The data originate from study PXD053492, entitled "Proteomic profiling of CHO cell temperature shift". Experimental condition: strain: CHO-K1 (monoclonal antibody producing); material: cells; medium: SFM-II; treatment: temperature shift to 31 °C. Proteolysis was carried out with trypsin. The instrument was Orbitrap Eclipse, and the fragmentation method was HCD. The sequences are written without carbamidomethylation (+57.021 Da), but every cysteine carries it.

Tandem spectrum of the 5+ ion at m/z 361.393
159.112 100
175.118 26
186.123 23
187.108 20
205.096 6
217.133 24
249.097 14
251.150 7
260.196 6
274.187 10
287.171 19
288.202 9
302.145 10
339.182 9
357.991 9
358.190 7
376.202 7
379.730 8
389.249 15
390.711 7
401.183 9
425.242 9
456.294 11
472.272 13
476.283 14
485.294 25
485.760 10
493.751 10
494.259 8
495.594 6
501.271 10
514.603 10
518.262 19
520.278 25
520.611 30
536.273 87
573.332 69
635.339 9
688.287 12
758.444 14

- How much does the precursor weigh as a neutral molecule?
  Taking the proton mass 1.00728 off the m/z and then multiplying by 5 gives 1801.929 Da.

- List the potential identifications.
  * PFGGGNHQHIGKPSTIR, 0.99

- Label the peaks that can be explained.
  175.118 is y1 | 288.202 is y2 | 389.249 is y3 | 476.283 is y4 | 573.332 is y5 | 287.171 is y5^2 | 758.444 is y7 | 379.730 is y7^2 | 425.242 is y11^3 | 501.271 is y14^3 | 520.278 is y15^3 | 302.145 is b3 | 186.123 is y3-18^2 | 217.133 is a2 | 357.991 is p-17^5 | 358.190 is p-17^5 isotope | 520.611 is y15^3 isotope